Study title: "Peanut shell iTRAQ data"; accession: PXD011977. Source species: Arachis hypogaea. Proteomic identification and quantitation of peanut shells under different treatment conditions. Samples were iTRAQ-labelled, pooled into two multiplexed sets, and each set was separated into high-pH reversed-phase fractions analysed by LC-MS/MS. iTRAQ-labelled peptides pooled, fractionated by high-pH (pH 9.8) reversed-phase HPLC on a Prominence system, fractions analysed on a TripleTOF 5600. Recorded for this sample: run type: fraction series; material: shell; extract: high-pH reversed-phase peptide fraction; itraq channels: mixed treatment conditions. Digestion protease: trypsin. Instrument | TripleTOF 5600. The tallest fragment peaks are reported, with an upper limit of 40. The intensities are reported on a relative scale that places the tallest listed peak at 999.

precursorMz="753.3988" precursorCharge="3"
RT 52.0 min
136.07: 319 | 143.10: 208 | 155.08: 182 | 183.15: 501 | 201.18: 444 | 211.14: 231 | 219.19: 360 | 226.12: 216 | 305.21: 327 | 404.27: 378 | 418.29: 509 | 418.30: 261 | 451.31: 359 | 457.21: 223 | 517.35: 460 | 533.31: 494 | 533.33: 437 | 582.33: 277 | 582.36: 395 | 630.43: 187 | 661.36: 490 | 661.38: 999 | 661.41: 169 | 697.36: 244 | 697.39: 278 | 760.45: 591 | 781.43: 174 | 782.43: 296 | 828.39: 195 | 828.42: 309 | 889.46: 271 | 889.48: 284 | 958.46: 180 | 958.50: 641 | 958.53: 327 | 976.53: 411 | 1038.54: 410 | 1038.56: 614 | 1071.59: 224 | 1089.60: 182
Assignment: [iTRAQ8plex]-IDQVESLMPIMDMK[iTRAQ8plex] (prob. 99%)
Calculated mass: 2257.1982 Da
Matched intensity: 49%
Backbone bonds with an ion: 12 of 13
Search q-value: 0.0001
Protein match: Splicing factor 3B subunit (Ahy_A09g041801, A0A445BDU9)
Neutral mass: 2257.175 Da
Order not shown by the fragments: P9-I10
Peaks accounted for: int PI-CO (183.15); int PI (211.14); b1 (418.30); y1 (451.31); int PIMD (457.21); b2 (533.33); y2 (582.36); b3 (661.38); y3 (697.39); b4 (760.45); y4 (828.42); b5 (889.48); b6-H2O (958.50); b6 (976.53); y6 (1038.56); b7-H2O (1071.59); b7 (1089.60)